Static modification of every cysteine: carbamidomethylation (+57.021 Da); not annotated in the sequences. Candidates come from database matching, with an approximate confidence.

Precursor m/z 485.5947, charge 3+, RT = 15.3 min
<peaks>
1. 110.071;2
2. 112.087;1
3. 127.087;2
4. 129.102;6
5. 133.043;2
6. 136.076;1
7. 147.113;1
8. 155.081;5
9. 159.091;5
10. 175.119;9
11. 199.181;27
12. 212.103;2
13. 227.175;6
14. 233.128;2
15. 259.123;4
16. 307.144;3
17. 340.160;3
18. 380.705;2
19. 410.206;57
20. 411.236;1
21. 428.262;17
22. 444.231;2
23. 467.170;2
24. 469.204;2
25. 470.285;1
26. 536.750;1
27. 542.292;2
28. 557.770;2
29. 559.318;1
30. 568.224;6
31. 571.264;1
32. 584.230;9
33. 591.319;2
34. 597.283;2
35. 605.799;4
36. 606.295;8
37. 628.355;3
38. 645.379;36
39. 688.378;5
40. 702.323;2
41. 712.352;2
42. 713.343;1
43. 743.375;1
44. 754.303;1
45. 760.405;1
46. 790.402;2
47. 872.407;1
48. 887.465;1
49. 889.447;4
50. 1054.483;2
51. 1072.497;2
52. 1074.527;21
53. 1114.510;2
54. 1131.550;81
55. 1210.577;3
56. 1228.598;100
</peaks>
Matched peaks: {"175.119": "y1 +R", "645.379": "y6", "760.405": "y7 +D", "380.705": "y7^2", "889.447": "y8 +E", "1074.527": "y10 +GQ", "1131.550": "y11 +G", "1228.598": "y12 +P", "410.206": "y12^3", "227.175": "b2 +LI", "470.285": "y4-NH3", "628.355": "y6-NH3", "743.375": "y7-NH3", "557.770": "y11-NH3^2", "605.799": "y12-H2O^2", "606.295": "y12-NH3^2", "199.181": "a2", "127.087": "internal-PG-CO", "155.081": "internal-PG", "212.103": "internal-PGG", "340.160": "internal-PGGQ", "469.204": "internal-PGGQE", "584.230": "internal-PGGQED", "112.087": "immonium R-NH3"}
Peptide call: LIPGGQEDGTGVRR (99%)
PTMs: none | Theoretical neutral mass: 1453.7637 Da | Precursor mass error: -1.0 ppm | Cleavages seen: 7 of 13 | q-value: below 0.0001 | Order taken from the database: G5-Q6, G9-R13

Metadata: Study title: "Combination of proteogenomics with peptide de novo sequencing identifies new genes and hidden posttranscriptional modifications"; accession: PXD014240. Sample: Sordaria macrospora. The protease used was trypsin.